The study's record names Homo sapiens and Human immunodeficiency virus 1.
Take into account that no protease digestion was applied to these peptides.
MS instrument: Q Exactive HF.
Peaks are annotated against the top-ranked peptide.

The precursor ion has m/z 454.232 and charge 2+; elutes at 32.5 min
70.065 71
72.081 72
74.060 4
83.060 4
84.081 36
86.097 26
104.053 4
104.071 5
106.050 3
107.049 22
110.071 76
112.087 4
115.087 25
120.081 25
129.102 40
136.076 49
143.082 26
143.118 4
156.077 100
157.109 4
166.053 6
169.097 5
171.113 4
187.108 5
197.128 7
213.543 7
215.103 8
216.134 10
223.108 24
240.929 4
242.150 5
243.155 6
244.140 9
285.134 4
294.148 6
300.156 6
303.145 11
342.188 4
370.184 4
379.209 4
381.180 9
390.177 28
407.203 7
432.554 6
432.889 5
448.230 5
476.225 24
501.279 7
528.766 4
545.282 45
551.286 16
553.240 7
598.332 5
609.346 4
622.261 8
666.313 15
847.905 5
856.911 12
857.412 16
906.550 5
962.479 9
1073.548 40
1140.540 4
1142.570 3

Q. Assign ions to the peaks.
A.
y1: 166.053
y2: 294.148
y3: 381.180
y5: 551.286
y6: 666.313
b2: 143.082
b3: 242.150
a2: 115.087
immonium V: 72.081
immonium K-NH3: 84.081
immonium L/I: 86.097
immonium M: 104.053

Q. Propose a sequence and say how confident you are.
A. AAVDGLSKM(+15.99) - very high

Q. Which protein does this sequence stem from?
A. Aminoacyl tRNA synthase complex-interacting multifunctional protein 2 (AIMP2, Q13155, Homo sapiens), residues 71 to 79.

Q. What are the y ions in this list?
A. y1, y2, y3, y5 and y6.